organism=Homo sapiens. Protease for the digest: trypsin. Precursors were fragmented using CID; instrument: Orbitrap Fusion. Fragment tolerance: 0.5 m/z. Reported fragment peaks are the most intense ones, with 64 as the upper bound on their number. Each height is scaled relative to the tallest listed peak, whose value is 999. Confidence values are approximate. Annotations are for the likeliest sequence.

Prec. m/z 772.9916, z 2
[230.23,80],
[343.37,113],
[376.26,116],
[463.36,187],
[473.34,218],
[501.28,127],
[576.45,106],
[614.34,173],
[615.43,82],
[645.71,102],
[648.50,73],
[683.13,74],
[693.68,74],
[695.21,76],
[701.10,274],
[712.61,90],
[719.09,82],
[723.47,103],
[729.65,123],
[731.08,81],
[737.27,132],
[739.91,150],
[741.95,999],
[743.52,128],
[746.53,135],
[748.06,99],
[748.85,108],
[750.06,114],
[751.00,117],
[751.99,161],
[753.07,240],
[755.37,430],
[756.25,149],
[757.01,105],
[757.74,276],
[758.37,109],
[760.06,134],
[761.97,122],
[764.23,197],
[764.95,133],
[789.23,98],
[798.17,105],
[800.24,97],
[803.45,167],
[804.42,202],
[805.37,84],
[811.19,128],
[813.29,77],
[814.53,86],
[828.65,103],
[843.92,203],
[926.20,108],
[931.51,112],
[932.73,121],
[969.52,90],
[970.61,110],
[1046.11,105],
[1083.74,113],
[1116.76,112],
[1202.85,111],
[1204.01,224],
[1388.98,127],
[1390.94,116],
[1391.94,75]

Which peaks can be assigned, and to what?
[(376.26, "y1"), (463.36, "y2"), (576.45, "y3"), (746.53, "y4"), (803.45, "y5"), (931.51, "y6"), (501.28, "b3"), (614.34, "b4"), (969.52, "b7"), (473.34, "a3"), (764.23, "prec-18^2"), (615.43, "b4 iso1")]

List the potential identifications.
(+229.16)-ISALQGK(+42.01)LSK(+229.16)
Reliability: almost certain
Alternatives: none

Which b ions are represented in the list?
b3, b4 and b7.

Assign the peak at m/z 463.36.
m/z 463.36: y2, the last 2 residues (SK), charge 1+.